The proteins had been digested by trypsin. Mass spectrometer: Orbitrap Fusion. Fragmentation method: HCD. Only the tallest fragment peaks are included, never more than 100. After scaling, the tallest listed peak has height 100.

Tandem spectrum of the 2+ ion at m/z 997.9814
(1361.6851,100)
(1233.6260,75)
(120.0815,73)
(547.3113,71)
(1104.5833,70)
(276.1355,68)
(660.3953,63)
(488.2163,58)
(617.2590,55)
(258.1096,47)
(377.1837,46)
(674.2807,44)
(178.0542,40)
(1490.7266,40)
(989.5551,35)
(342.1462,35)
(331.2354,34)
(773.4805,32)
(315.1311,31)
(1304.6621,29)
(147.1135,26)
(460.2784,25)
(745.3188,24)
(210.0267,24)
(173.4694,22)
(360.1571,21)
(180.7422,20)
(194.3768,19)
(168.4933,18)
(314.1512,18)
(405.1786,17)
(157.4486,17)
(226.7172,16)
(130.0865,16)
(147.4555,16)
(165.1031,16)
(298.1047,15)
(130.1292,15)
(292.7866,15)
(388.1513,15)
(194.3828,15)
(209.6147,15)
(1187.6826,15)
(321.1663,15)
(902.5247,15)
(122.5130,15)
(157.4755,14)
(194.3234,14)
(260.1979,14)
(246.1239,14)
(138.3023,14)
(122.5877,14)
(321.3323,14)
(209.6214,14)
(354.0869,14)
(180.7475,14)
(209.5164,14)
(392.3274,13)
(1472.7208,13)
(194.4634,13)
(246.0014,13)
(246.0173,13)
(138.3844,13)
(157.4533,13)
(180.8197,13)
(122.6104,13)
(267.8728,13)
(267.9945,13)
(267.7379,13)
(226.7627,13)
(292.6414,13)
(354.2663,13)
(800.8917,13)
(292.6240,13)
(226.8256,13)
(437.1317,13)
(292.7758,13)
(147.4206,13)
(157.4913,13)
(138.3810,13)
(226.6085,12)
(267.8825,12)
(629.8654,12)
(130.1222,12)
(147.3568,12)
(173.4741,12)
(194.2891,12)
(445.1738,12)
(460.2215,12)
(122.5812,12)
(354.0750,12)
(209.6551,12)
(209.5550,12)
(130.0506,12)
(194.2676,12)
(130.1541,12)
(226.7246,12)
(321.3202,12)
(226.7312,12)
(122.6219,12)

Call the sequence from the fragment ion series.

Charge 2+ and m/z 997.9814 put the neutral mass of the precursor at 1993.948 Da.

Starting from water plus a proton (19.018), the y series reads from the C-terminus:
y1 147.1135: +128.0957 = K
y2 260.1979: +113.0844 = L/I
y3 331.2354: +71.0375 = A
y4 460.2784: +129.0430 = E
y5 547.3113: +87.0329 = S
y6 660.3953: +113.0840 = L/I
y7 773.4805: +113.0852 = L/I
y8 902.5247: +129.0442 = E
y9 989.5551: +87.0304 = S
y10 1104.5833: +115.0282 = D
y11 1233.6260: +129.0427 = E
y12 1304.6621: +71.0361 = A
y13 1361.6851: +57.0230 = G
y14 1490.7266: +129.0415 = E
From the last y ion up to MH+: 504.23 = a gap of unknown composition

Putting the steps together: [gap 504.23]EGAEDSELLSEALK. This is not a full sequence. L = Leu or Ile.

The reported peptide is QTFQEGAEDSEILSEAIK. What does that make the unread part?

504.23 Da is QTFQ, whose residues add up to 504.233.
Peptide mass: 1993.948 Da (calculated).

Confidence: good
Annotation: 147.1135 y1; 260.1979 y2; 331.2354 y3; 460.2784 y4; 547.3113 y5; 660.3953 y6; 773.4805 y7; 902.5247 y8; 989.5551 y9; 1104.5833 y10; 1233.6260 y11; 1304.6621 y12; 1361.6851 y13; 1490.7266 y14; 377.1837 b3; 130.0865 y1-NH3; 1472.7208 y14-H2O; 800.8917 y15-H2O++; 360.1571 b3-NH3; 488.2163 b4-NH3; 617.2590 b5-NH3; 674.2807 b6-NH3; 745.3188 b7-NH3; 258.1096 internal QE; 276.1355 internal FQ; 315.1311 internal QEG; 405.1786 internal FQE; 120.0815 F immonium